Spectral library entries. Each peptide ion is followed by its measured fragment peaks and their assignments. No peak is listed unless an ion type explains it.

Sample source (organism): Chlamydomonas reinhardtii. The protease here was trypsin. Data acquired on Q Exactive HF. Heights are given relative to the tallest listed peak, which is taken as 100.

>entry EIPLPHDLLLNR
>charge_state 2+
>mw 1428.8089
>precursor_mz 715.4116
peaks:
977.552	100 y8
1187.689	35 y10
880.499	21 y7
743.440	20 y6
628.413	9 y5
1090.635	8 y9
960.523	3 y8-NH3
215.139	3 a2
1170.655	2 y10-NH3
183.149	2 internal IP-CO
235.119	2 internal PH
340.187	2 b3
576.315	2 internal PHDLL
243.134	2 b2
689.396	1 internal PHDLLL
480.275	1 y8-H2O^2
211.144	1 internal IP
350.144	1 internal PHD
Certainty: 99%

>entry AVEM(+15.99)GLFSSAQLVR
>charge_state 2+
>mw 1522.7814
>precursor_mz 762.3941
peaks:
1077.597	100 y10
760.423	86 y7
907.494	72 y8
673.393	9 y6
175.118	5 y1
120.081	4 imm. F
171.112	3 b2
274.188	3 y2
201.122	2 internal VE-CO
229.119	2 internal VE
143.118	2 a2
Certainty: 90%

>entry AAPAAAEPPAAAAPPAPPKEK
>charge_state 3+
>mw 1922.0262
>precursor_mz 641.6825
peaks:
863.498	100 y8
1341.753	38 y14
766.444	30 y7
598.355	28 y5
776.393	28 b9
918.465	11 b11
847.431	11 b10
479.261	8 internal PPAAAA
1244.693	8 y13
934.544	7 y9
537.268	5 internal PAAAEP
1005.569	5 y10
440.214	5 internal PAAAE
669.393	5 y6
240.134	4 b3
311.172	4 b4
337.186	4 internal PPAA
1076.602	4 y11
408.225	3 internal PPAAA
845.490	3 y8-H2O
Certainty: 99%

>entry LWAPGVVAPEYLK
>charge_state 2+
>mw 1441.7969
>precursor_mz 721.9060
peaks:
649.357	100 y5
975.552	86 y9
819.459	83 y7
1072.603	47 y10
1143.640	45 y11
300.171	23 b2
423.257	19 y3
254.150	14 internal PGV
272.173	13 a2
141.102	11 internal AP-CO
371.206	8 b3
424.254	7 internal PGVVA
169.097	5 internal AP
155.081	5 internal PG
159.092	4 imm. W
147.113	4 y1
Certainty: 99%

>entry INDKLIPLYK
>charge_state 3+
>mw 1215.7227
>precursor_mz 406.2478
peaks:
520.310	100 y4
584.335	47 b5
310.176	43 y2
423.259	33 y3
129.102	32 y1-H2O
136.076	31 imm. Y
471.256	30 b4
147.113	27 y1
130.086	10 y1-NH3
260.660	10 y4^2
200.138	9 a2
228.133	7 b2
Certainty: 99%